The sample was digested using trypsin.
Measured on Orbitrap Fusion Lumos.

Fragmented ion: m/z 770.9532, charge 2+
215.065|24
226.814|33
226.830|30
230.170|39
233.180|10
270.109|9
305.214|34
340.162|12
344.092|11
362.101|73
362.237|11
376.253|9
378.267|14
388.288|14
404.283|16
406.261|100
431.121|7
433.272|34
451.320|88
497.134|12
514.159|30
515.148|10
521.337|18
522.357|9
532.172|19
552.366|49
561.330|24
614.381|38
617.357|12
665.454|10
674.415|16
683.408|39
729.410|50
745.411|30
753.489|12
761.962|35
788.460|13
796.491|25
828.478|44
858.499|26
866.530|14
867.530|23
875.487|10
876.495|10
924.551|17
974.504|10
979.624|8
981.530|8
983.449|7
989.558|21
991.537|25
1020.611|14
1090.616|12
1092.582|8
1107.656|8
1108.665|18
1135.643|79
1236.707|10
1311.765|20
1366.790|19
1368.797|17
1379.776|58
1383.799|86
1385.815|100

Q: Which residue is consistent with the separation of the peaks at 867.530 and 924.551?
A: Subtraction gives 57.021, which matches the residue mass of glycine (G) (57.021).

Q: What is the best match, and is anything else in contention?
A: {"[TMTpro]-TPNGAIMTK[TMTpro]": "almost certain"}

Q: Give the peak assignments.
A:
ion	m/z
whole tag	305.214
internal PNGA	340.162
a1	378.267
b1	406.261
y1	451.320
y2	552.366
b3	617.357
y3	683.408
b5	745.411
y4	796.491
b6	858.499
y5	867.530
y6	924.551
y8	1135.643
Looks chimeric with: [TMTpro]-QQLNSLTK[TMTpro] (2+, m/z 770.47): b2 561.330, y3 665.454, b3 674.415, b4 788.460, y5 866.530, b5 875.487